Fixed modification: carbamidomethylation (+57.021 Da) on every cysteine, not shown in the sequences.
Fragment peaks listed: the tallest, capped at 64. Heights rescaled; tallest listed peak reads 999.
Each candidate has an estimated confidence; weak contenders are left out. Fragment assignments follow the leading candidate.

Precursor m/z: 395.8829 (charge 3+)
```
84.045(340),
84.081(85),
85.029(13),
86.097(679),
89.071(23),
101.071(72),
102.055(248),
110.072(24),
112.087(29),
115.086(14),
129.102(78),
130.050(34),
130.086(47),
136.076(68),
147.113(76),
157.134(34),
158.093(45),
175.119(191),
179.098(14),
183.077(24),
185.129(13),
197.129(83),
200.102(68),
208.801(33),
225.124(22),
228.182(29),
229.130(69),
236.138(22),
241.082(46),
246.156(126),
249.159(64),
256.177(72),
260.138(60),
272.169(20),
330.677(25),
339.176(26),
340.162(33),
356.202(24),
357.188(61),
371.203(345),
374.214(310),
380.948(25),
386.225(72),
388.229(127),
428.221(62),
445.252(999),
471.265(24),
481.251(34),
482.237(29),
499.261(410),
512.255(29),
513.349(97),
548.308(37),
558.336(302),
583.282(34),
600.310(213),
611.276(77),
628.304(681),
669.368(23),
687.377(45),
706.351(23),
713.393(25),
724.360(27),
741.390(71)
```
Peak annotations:
175.12 → y1+ +R
246.16 → y2+ +A
374.21 → y3+ +Q
445.25 → y4+ +A
558.34 → y5+ +L
687.38 → y6+ +E
256.18 → b2+ +RV
371.20 → b3+ +D
499.26 → b4+ +Q
628.30 → b5+ +E
741.39 → b6+ +L
158.09 → y1-NH3+
229.13 → y2-NH3+
356.20 → y3-H2O+
357.19 → y3-NH3+
179.10 → y3-NH3++
428.22 → y4-NH3+
669.37 → y6-H2O+
481.25 → b4-H2O+
482.24 → b4-NH3+
611.28 → b5-NH3+
724.36 → b6-NH3+
228.18 → a2+
471.27 → a4+
600.31 → a5+
713.39 → a6+
157.13 → internal-LA-CO
185.13 → internal-LA
200.10 → internal-AQ
84.05 → E-H2O immonium
86.10 → L/I immonium
101.07 → Q immonium
102.06 → E immonium
112.09 → R-NH3 immonium
Sequences that fit:
1. RVDQELAQAR (prob. 99%)
PTMs: none | Precursor error: +0.6 ppm | Explained intensity: 81%

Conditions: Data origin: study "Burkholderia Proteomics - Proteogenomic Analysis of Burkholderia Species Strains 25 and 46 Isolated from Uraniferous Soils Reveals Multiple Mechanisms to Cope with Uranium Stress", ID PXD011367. Organism: Burkholderia sp. H5.7(2011). Recorded for this sample: strain: SRS-46; genome: SAMN08567954; material: cells; treatment: untreated (no uranium); dose: 0 µM uranium; time: 1 day; medium: 4 M medium with 0.04% yeast extract. The proteins underwent trypsin digestion. Data acquired on Q Exactive.